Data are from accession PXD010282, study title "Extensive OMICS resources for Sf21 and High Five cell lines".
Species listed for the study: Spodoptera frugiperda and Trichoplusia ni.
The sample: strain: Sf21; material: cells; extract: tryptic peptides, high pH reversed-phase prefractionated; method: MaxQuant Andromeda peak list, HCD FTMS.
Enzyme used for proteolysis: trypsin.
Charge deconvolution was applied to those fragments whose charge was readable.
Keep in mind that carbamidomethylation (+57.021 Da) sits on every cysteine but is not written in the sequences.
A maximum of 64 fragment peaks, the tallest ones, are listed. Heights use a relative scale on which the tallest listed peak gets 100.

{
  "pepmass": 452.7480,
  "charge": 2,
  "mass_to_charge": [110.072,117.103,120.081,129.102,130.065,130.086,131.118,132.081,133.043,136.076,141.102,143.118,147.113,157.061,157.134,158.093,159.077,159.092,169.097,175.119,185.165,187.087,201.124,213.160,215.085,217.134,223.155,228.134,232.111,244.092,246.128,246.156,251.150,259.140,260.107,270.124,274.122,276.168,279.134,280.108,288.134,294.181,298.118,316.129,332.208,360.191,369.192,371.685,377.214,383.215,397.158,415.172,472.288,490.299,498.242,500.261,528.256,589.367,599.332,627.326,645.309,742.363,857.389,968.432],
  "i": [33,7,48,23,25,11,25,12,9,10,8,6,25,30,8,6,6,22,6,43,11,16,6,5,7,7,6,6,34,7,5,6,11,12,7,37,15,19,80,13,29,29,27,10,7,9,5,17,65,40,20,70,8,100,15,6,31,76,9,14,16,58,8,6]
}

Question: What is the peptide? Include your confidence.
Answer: EWVLTTR
Match probability: 0.98

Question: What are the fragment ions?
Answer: 175.119 [y1 +R], 276.168 [y2 +T], 377.214 [y3 +T], 490.299 [y4 +L], 589.367 [y5 +V], 316.129 [b2 +EW], 158.093 [y1-NH3], 259.140 [y2-NH3], 360.191 [y3-NH3], 472.288 [y4-H2O], 298.118 [b2-H2O], 288.134 [a2], 159.092 [immonium W]

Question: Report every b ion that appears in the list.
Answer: b2.

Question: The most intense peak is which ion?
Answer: The m/z 490.299 peak is y4, meaning the last 4 residues (LTTR), charge 1+.

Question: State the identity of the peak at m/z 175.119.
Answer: What appears at m/z 175.119 is y1, namely the last residue (R), charge 1+.